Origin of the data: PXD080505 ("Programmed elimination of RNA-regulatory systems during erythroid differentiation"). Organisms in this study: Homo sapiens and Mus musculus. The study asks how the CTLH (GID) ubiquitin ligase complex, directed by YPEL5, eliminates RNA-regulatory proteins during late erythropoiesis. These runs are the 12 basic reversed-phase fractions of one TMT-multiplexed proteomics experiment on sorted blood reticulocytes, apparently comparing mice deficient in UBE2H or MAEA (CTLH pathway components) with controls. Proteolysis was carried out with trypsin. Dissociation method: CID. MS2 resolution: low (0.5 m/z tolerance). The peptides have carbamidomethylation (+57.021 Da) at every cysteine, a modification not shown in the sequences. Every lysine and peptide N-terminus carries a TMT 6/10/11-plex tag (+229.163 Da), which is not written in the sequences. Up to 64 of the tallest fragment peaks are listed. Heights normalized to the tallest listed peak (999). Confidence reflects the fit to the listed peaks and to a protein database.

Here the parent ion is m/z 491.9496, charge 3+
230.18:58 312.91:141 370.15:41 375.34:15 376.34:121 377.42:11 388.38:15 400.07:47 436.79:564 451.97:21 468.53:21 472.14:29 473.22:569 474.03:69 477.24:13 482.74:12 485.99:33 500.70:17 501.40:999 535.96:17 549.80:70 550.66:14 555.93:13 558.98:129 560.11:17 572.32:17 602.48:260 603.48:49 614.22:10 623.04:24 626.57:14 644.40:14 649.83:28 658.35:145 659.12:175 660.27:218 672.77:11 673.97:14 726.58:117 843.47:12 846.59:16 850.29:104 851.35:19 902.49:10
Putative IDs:
#1 QDVYDLLK plus a sodium ion in place of a proton (+21.982 Da), site not determined 0.90
Observed mass: 1472.827 Da
Marked peaks: 501.40 [y6++], 473.22 [b2+], 436.79 [b5++], 602.48 [y3+], 558.98 [y7++], 376.34 [y1+], 474.03 [b2+ M+1], 603.48 [y3+ M+1], 370.15 [y4++], 485.99 [precursor-H2O+++], 451.97 [y5++], 377.42 [y1+ M+1]